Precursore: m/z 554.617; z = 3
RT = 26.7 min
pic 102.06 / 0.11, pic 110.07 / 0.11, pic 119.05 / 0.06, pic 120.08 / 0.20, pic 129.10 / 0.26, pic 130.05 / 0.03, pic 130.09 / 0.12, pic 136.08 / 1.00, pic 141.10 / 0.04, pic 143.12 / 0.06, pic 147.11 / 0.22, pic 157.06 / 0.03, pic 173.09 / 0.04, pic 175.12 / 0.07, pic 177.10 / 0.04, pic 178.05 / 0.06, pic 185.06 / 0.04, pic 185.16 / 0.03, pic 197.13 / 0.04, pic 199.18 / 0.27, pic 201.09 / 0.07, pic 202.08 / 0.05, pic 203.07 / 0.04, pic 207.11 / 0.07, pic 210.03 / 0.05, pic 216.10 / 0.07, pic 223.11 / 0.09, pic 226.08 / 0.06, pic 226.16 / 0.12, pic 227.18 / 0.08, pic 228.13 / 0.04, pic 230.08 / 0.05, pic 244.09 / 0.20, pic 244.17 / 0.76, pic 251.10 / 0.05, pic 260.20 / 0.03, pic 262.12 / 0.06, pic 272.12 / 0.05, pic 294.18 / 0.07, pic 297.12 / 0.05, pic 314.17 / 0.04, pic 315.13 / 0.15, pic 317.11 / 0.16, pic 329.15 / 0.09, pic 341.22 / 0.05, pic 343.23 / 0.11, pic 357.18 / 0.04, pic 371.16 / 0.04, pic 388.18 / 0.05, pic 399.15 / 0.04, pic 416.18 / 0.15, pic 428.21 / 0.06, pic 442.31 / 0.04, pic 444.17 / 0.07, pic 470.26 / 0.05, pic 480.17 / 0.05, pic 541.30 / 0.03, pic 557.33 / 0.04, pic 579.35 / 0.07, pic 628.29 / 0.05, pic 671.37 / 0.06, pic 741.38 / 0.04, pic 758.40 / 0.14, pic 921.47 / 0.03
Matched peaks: y1 +K (147.11) | y2 +P (244.17) | y3 +V (343.23) | y5 +DV (557.33) | y6 +N (671.37) | y7 +S (758.40) | y8 +Y (921.47) | b2 +LI (227.18) | b3 +N (341.22) | b4 +E (470.26) | b5 +A (541.30) | b7 +EA (741.38) | y1-18 (129.10) | y1-17 (130.09) | y2-18 (226.16) | a2 (199.18) | int. EA-28 (173.09) | int. VP (197.13) | int. EA (201.09) | int. SN (202.08) | int. NE-28 (216.10) | int. YS-28 (223.11) | int. NE-18 (226.08) | int. IN (228.13) | int. ND (230.08) | int. NE (244.09) | int. YS (251.10) | int. AEA (272.12) | int. NEA-18 (297.12) | int. DVV (314.17) | int. NEA (315.13) | int. SND (317.11) | int. NDV (329.15) | int. INE (357.18) | int. SNDV (416.18) | int. INEA (428.21) | int. NEAE (444.17) | int. YSND (480.17) | imm(E) (102.06) | imm(Y) (136.08)
ID: LINEAEAYSNDVVPK
Confidence: very high
Formula: C73H116N18O26; Calculated mass: 1660.8308 Da; Share of listed intensity explained: 79%; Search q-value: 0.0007

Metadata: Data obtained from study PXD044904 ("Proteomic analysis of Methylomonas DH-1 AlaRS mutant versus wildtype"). The origin of the sample is Methylomonas sp. Sample conditions: strain: DH-1; material: cells; medium: nitrate mineral salts medium with 20% methane. For digestion, trypsin was used. Spectra from Q Exactive Plus, fragmentation method HCD.